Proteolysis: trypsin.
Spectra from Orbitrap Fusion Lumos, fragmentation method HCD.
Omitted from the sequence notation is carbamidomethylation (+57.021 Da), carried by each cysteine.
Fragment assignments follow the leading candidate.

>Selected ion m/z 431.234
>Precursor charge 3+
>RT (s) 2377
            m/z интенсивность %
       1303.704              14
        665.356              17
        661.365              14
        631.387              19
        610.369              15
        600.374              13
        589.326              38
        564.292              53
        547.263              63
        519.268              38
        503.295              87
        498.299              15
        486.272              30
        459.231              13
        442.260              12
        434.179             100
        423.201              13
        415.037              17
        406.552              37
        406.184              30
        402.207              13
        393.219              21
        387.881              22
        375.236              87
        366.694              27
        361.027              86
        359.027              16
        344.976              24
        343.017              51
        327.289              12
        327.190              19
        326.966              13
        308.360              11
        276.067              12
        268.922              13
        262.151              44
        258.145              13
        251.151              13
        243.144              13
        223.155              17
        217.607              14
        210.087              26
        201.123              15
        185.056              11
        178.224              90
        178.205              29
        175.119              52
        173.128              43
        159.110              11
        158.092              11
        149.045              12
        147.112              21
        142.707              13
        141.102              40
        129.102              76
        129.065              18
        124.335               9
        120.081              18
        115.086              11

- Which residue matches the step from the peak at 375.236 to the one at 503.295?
  A difference of 128.059 is observed; it matches glutamine (Q), residue mass 128.059.

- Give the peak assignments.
  y1 (175.119) | y2 (262.151) | y3 (375.236) | y4 (503.295) | b4 (434.179) | b5 (547.263) | b7^2+ (459.231) | y1-NH3 (158.092) | y4-NH3 (486.272) | y4-H2O^2+ (243.144) | a4 (406.184) | a5 (519.268)

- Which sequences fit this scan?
  (pyro)-QGQHIK(gg)QLSR
Match confidence: near certain
Runners-up: -

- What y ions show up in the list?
  y1, y2, y3 and y4.

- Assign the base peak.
  Identity of m/z 434.179: b4 - the first 4 residues (QGQH), charge 1+.

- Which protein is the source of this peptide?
  Insulin-like growth factor 2 mRNA-binding protein 3 (IGF2BP3, O00425), residues 424 to 433.

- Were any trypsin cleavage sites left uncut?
  No, none.